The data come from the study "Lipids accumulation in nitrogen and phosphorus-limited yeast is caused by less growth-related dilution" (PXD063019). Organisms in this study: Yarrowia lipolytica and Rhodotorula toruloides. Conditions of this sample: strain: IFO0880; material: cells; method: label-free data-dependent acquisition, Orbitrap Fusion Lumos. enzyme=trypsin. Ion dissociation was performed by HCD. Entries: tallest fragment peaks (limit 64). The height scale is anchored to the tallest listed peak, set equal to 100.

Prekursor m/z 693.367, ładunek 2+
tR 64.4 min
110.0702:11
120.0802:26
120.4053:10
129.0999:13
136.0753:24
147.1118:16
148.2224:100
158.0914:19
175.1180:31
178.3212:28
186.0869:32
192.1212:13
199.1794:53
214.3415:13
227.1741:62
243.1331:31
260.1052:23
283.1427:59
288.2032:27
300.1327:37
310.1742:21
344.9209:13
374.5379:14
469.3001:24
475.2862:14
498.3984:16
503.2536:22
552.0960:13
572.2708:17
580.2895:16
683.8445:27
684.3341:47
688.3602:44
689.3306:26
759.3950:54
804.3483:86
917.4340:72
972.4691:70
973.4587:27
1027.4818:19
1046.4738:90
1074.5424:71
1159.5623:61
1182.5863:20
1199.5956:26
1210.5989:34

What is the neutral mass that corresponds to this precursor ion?
Applying (m/z − 1.00728) × 2 yields 1384.719 Da.

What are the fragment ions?
158.0914 → y1-NH3
175.1180 → y1
199.1794 → a2
227.1741 → b2
469.3001 → b4
503.2536 → y5
580.2895 → y11^2
689.3306 → y7
804.3483 → y8
917.4340 → y9
1046.4738 → y10
1159.5623 → y11

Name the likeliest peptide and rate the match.
LLIEIDADSGPSR, probability 0.99